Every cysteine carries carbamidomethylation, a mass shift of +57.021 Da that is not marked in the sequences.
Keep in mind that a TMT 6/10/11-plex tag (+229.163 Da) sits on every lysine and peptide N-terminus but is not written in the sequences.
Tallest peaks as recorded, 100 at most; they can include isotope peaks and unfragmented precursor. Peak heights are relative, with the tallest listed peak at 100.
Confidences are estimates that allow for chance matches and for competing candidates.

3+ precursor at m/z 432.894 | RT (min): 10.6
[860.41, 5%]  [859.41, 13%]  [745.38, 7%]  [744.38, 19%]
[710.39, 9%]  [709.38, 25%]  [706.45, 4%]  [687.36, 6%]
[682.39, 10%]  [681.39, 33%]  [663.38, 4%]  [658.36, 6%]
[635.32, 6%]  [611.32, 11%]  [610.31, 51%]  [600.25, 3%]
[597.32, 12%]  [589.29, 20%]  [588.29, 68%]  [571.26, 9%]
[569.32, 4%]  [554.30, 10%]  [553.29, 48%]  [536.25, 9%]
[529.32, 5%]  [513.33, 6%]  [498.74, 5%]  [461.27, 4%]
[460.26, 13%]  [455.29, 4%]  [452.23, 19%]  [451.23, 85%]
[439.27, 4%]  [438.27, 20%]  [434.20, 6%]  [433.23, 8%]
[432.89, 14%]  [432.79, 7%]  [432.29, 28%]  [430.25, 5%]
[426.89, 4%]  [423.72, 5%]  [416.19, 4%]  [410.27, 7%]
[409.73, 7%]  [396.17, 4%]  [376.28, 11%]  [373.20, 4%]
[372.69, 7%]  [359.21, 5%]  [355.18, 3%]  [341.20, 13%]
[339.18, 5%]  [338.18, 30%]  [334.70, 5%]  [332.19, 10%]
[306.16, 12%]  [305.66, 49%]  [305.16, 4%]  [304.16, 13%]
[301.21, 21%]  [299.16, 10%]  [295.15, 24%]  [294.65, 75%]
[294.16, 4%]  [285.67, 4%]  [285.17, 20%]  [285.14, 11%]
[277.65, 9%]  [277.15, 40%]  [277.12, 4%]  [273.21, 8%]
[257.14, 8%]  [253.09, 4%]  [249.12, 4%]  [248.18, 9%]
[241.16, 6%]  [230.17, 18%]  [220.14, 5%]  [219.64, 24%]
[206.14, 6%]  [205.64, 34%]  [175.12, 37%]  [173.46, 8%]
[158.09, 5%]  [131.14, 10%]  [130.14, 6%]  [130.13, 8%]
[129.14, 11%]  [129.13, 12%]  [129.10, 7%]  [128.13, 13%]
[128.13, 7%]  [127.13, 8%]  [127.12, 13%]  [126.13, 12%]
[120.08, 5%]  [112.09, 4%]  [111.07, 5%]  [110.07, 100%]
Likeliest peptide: AHDGVHFER
Confidence in the match: confident, 99%
Modified residues: only the fixed ones
Elemental formula: C54[13C]4H86N17[15N]O16
Matched intensity: 76%
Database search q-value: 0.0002
Organism: Homo sapiens
Precursor neutral mass: 1295.660 Da
Peak identities: 175.12 (y1 +R); 304.16 (y2 +E); 451.23 (y3 +F); 588.29 (y4 +H); 294.65 (y4(2+)); 687.36 (y5 +V); 744.38 (y6 +G); 372.69 (y6(2+)); 859.41 (y7 +D); 498.74 (y8(2+) +H); 301.21 (b1 +A); 438.27 (b2 +H); 219.64 (b2(2+)); 553.29 (b3 +D); 277.15 (b3(2+)); 610.31 (b4 +G); 305.66 (b4(2+)); 709.38 (b5 +V); 423.72 (b6(2+) +H); 158.09 (y1-17); 571.26 (y4-17); 273.21 (a1); 410.27 (a2); 681.39 (a5); 426.89 (precursor-18(3+)); 432.89 (precursor(3+)); 253.09 (int(HD)); 257.14 (int(HF-28)); 285.14 (int(HF)); 294.16 (int(GVH)); 110.07 (imm H); 112.09 (imm R-17); 120.08 (imm F); 230.17 (whole tag); 126.13 (tag reporter); 127.12 (tag reporter); 127.13 (tag reporter); 128.13 (tag reporter); 128.13 (tag reporter); 129.13 (tag reporter); 129.14 (tag reporter); 130.13 (tag reporter); 130.14 (tag reporter); 131.14 (tag reporter); 111.07 (imm H isotope); 220.14 (b2(2+) isotope); 277.65 (b3(2+) isotope); 295.15 (y4(2+) isotope); 306.16 (b4(2+) isotope); 373.20 (y6(2+) isotope); 433.23 (precursor(3+) isotope); 439.27 (b2 isotope); 452.23 (y3 isotope); 554.30 (b3 isotope); 589.29 (y4 isotope); 611.32 (b4 isotope); 682.39 (a5 isotope); 710.39 (b5 isotope); 745.38 (y6 isotope); 860.41 (y7 isotope)

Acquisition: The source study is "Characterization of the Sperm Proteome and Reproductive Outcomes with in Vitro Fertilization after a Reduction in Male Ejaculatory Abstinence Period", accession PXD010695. Biological source: Homo sapiens. Sample conditions: material: sperm from semen; clinical group: normal. Digestion was done with trypsin. How were the spectra acquired? On Orbitrap Fusion, using HCD.